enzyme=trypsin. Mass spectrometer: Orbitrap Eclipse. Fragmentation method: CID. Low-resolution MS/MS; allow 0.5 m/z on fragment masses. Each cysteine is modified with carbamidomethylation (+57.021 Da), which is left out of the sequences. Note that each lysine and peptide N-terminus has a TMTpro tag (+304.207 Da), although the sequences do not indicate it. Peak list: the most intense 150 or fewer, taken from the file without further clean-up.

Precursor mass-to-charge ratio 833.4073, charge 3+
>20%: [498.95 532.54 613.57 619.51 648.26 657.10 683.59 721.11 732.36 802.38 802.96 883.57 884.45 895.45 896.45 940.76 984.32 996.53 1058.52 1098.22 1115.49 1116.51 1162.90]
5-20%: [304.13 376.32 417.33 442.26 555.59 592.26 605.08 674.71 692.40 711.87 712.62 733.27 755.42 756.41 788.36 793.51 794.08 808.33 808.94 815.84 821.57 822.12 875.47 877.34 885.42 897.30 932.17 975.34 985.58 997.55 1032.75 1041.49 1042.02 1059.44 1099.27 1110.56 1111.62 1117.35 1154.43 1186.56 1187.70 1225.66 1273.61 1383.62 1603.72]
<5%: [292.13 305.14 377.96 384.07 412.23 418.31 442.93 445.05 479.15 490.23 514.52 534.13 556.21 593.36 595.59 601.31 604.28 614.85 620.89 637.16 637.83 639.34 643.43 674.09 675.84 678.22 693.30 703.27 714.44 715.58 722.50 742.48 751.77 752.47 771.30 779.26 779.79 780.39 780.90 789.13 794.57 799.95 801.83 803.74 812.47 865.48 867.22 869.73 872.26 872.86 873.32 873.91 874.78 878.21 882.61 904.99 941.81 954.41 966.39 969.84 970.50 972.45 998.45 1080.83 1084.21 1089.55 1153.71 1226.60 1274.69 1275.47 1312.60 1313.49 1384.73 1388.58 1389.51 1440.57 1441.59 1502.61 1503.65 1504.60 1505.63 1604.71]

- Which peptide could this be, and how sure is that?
  - ASEYQLNDSAGYYLSDLER, 99%

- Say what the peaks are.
  * 304.13 = y2
* 376.32 = b1
* 417.33 = y3
* 418.31 = y3 isotope
* 442.26 = b5++
* 498.95 = b6++
* 592.26 = b3
* 593.36 = b3 isotope
* 601.31 = y5-H2O
* 613.57 = b8++
* 619.51 = y5
* 657.10 = b9++
* 683.59 = b10-H2O++
* 692.40 = b10++
* 711.87 = b11-H2O++
* 721.11 = b11++
* 732.36 = y6
* 733.27 = y6 isotope
* 755.42 = b4
* 756.41 = b4 isotope
* 793.51 = b12-H2O++
* 802.38 = b12++
* 883.57 = b5 or b13++
* 895.45 = y7
* 896.45 = y7 isotope
* 940.76 = b14++
* 984.32 = b15++
* 996.53 = b6
* 997.55 = b6 isotope
* 1032.75 = b16-H2O++
* 1058.52 = y8
* 1059.44 = y8 isotope
* 1098.22 = b17++
* 1110.56 = b7
* 1111.62 = b7 isotope
* 1115.49 = y9
* 1116.51 = y9 isotope
* 1162.90 = b18++
* 1186.56 = y10
* 1187.70 = y10 isotope
* 1225.66 = b8
* 1226.60 = b8 isotope
* 1273.61 = y11
* 1274.69 = y11 isotope
* 1312.60 = b9
* 1313.49 = b9 isotope
* 1383.62 = b10
* 1384.73 = b10 isotope
* 1388.58 = y12
* 1389.51 = y12 isotope
* 1502.61 = y13
* 1503.65 = y13 isotope
* 1603.72 = b12
* 1604.71 = b12 isotope

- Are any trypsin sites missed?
  None.

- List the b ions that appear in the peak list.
  b1, b3, b4, b5, b6, b7, b8, b9, b10, b11, b12, b14, b15, b17 and b18.

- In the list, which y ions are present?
  y2, y3, y5, y6, y7, y8, y9, y10, y11, y12 and y13.